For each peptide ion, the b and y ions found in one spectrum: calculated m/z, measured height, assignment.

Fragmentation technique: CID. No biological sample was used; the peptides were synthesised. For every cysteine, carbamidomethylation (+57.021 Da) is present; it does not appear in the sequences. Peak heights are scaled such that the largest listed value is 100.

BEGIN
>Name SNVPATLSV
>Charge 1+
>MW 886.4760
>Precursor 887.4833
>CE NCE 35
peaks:
398.20 [2%] (b4)
419.25 [1%] (y4)
469.24 [3%] (b5)
570.29 [11%] (b6)
587.34 [78%] (y6)
683.37 [91%] (b7)
686.41 [8%] (y7)
770.40 [100%] (b8)
800.45 [2%] (y8)
END

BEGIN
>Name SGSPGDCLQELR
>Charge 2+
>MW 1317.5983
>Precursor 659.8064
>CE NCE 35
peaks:
288.20 [3%] (y2)
386.17 [2%] (b5)
417.25 [5%] (y3)
501.19 [2%] (b6)
544.26 [100%] (y9^2)
587.78 [14%] (y10^2)
616.29 [2%] (y11^2)
818.42 [5%] (y6)
902.37 [2%] (b9)
933.45 [2%] (y7)
990.47 [2%] (y8)
1031.41 [3%] (b10)
1087.52 [5%] (y9)
1144.49 [2%] (b11)
END

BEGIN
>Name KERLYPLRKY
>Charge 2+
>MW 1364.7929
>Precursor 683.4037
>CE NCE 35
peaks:
310.18 [1%] (y2)
414.25 [4%] (b3)
450.77 [1%] (b7^2)
527.33 [2%] (b4)
528.82 [14%] (b8^2)
554.83 [30%] (y8^2)
579.36 [2%] (y4)
592.87 [100%] (b9^2)
619.36 [5%] (y9^2)
676.41 [3%] (y5)
690.39 [4%] (b5)
839.48 [5%] (y6)
900.53 [5%] (b7)
952.56 [10%] (y7)
1056.63 [1%] (b8)
END

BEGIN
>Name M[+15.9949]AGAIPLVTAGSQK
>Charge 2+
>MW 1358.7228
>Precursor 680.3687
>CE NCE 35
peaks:
219.08 [3%] (b2)
276.10 [5%] (b3)
347.14 [17%] (b4)
419.22 [1%] (y4)
460.22 [28%] (b5)
490.26 [2%] (y5)
591.31 [6%] (y6)
670.36 [3%] (b7)
690.38 [2%] (y7)
769.43 [4%] (b8)
870.48 [1%] (b9)
900.51 [100%] (y9)
998.53 [1%] (b11)
1013.60 [12%] (y10)
1084.64 [3%] (y11)
1085.57 [2%] (b12)
1141.66 [5%] (y12)
END